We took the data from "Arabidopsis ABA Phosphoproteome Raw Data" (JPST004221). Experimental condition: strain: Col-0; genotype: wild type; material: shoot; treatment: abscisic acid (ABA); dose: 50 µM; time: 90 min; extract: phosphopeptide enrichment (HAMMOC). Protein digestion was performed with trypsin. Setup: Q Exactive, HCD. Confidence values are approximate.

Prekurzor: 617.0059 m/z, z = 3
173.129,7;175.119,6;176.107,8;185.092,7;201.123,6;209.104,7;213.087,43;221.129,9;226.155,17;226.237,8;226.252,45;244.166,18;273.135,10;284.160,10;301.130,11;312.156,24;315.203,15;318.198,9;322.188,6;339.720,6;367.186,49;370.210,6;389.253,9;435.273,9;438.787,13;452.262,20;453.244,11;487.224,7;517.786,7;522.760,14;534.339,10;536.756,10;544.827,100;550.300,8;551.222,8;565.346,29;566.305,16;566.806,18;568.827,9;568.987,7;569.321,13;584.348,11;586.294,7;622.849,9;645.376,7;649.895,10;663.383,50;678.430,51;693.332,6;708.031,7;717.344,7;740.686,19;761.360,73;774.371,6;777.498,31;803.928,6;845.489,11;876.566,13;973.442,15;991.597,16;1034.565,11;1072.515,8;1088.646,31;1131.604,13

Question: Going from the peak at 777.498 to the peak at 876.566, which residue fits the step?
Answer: The interval measures 99.068 and matches valine (V), residue mass 99.068.

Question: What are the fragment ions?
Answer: 244.166 y2; 315.203 y3; 452.262 y4; 565.346 y5; 678.430 y6; 339.720 y6(2+); 777.498 y7; 389.253 y7(2+); 876.566 y8; 438.787 y8(2+); 991.597 y9; 1088.646 y10; 544.827 y10(2+); 649.895 y12(2+); 568.987 y15(3+); 370.210 b4; 551.222 b5; 761.360 b7; 973.442 b9; 487.224 b9(2+); 1072.515 b10; 536.756 b10(2+); 586.294 b11(2+); 226.155 y2-18; 453.244 b5-98; 550.300 b6-98; 663.383 b7-98; 584.348 p-98(3+); 185.092 internal PD-28; 209.104 internal HA; 213.087 internal PD; 312.156 internal PDV; 322.188 internal IHA; 435.273 internal IIHA; 569.321 y15(3+) 13C

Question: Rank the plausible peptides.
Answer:
1. SGPKT[+79.9663]PLPDVVIIHAPK: probable, 90%
2. S[+79.9663]GPKTPLPDVVIIHAPK: unlikely, 5%
Localization is not certain.